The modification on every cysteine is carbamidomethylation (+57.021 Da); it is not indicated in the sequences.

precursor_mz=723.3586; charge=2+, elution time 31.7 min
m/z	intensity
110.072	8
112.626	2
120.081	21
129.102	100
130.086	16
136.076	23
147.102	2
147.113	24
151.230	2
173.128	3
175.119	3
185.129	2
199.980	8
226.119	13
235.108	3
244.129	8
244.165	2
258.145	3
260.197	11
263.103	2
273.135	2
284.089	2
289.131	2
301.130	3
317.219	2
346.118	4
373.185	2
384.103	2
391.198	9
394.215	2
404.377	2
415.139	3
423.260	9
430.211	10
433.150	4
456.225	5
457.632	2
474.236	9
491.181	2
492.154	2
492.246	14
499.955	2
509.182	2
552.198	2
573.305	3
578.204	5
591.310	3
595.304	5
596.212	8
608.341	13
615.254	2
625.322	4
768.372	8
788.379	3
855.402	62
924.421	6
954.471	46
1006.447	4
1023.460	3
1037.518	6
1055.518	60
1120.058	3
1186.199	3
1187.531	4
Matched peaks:
120.081 → imm. F
129.102 → y1-H2O
130.086 → y1-NH3
136.076 → imm. Y
147.113 → y1
235.108 → a2
244.129 → internal DK
260.197 → y2
263.103 → b2
346.118 → internal CGGA
373.185 → b3-H2O
391.198 → b3
423.260 → y3
474.236 → b4-H2O
492.246 → b4
573.305 → b5-H2O
591.310 → b5
608.341 → y6
768.372 → y7
855.402 → y8
954.471 → y9
1023.460 → b10
1037.518 → y10-H2O
1055.518 → y10
Interpretation: FDKTVSCGGAYIK
ID confidence: 99%
Mods: only the fixed ones | Elemental formula: C64H100N16O20S | Bond coverage: 9 of 12 | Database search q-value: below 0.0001 | Order not shown by the fragments: F1-D2, G8-A10

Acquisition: The biological source of the sample is Schistosoma mansoni. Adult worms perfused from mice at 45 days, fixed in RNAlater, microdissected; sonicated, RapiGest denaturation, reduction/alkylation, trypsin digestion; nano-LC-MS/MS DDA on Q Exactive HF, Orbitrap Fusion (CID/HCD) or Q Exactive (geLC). The sample: material: esophageal fragment; time: adult, 45 days after mouse infection. Cleaved with trypsin.